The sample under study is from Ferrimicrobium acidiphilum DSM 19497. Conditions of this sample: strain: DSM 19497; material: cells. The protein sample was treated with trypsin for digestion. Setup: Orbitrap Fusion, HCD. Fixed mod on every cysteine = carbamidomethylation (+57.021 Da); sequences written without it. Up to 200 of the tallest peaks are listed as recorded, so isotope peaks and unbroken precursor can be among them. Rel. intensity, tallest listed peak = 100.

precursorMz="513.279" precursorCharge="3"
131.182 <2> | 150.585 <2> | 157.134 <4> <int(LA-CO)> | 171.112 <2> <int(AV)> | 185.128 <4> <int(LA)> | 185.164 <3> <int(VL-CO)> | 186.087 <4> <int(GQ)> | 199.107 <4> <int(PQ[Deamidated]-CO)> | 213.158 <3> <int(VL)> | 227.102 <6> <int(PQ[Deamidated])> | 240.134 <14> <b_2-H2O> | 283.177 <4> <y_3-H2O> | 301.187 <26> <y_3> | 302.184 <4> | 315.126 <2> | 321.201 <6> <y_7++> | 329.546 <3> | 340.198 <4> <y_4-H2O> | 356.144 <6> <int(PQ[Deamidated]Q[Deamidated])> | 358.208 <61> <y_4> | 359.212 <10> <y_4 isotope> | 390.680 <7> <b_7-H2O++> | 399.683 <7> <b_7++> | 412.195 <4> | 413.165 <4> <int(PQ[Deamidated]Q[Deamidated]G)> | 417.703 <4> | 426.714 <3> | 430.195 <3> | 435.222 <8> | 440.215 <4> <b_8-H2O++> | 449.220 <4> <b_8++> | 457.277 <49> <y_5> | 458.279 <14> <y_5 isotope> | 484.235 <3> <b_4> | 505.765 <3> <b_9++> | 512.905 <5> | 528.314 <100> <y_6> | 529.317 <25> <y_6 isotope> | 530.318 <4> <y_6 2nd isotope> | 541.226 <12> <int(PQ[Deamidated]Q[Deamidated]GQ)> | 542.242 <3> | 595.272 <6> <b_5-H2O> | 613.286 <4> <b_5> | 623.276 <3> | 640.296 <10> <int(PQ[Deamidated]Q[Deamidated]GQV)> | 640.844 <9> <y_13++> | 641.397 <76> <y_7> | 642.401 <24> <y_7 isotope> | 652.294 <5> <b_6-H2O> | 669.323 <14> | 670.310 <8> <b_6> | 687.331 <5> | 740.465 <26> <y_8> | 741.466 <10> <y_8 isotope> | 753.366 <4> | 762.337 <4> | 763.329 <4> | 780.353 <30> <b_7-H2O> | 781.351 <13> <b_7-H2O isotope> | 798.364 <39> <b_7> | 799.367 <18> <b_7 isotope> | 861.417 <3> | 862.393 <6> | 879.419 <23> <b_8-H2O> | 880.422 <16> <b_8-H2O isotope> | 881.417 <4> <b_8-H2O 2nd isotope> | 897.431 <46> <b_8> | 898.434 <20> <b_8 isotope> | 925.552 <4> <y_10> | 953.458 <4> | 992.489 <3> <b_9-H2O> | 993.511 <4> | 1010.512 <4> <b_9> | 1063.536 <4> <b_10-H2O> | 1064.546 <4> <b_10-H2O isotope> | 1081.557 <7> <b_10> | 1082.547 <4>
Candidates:
1) EKPQ[Deamidated]Q[Deamidated]GQVLAVGPGK | 0.98
Mods: deamidation on Q4 and deamidation on Q5 | Chemical formula: C67H112N18O23 | Calculated mass: 1536.8148 Da | Matched intensity: 89% | Bond coverage: 10 of 14 | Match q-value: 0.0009 | Protein: Co-chaperonin GroES (groS1, A0A0D8FX15) | Measured neutral mass: 1536.815 Da